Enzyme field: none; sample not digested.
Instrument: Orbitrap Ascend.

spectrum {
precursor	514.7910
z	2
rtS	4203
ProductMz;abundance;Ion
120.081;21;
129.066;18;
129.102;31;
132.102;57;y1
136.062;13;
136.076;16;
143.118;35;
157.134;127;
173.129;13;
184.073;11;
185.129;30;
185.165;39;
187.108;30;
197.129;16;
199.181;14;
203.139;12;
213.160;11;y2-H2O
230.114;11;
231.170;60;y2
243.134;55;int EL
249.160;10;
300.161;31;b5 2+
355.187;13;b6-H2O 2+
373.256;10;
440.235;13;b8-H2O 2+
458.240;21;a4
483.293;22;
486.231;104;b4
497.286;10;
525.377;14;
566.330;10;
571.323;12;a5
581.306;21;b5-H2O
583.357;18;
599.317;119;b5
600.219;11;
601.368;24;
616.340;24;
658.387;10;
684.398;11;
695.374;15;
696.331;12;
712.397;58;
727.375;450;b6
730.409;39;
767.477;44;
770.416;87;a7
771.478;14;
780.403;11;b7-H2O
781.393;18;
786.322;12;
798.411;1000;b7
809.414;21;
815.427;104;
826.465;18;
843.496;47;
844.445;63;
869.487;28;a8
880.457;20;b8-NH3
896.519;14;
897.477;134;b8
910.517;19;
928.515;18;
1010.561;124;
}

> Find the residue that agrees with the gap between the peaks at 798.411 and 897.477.
The gap amounts to 99.066; the matching residue is valine (V) at residue mass 99.068.

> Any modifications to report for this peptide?
No, none.

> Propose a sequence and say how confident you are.
1. REAELQAVL: 99%

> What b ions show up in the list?
b4, b5, b6, b7 and b8.

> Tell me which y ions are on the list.
y1 and y2.

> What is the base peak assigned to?
m/z 798.411 is identified as b7, representing the first 7 residues (REAELQA), charge 1+.

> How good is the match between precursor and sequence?
Taking 514.7904 as the calculated m/z, the error equals +1.2 ppm.